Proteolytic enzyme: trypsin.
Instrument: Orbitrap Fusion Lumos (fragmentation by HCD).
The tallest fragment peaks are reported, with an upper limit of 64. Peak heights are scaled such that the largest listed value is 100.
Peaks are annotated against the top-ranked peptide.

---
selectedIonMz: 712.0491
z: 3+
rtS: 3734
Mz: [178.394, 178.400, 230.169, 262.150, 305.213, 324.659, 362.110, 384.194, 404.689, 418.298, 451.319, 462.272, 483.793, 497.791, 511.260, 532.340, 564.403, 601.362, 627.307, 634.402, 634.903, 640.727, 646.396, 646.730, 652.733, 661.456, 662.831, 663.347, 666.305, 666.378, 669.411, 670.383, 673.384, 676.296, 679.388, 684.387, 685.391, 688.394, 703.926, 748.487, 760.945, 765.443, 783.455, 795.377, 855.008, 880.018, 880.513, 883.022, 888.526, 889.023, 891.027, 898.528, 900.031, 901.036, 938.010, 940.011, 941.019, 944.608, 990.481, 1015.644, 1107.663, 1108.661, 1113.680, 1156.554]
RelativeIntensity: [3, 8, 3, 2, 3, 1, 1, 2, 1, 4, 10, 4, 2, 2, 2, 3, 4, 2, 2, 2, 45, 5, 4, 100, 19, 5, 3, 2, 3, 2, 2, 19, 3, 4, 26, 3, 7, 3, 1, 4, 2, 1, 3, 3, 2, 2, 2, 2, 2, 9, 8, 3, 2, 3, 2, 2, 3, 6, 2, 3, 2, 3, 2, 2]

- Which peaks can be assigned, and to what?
  451.32 [y1], 564.40 [y2], 661.46 [y3], 748.49 [y4], 944.61 [y6], 1015.64 [y7], 634.90 [y9^2], 418.30 [b1], 532.34 [b2], 669.41 [y10-98^2], 601.36 [b3-98], 511.26 [b6-98^2], 679.39 [precursor-98^3], 305.21 [tag ion]

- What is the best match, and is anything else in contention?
  [+304.2071]-LNS[+79.9663]S[+79.9663]PRAPVSPLK[+304.2071]
Reliability: confident, 99%

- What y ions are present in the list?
  y1, y2, y3, y4, y6, y7 and y9.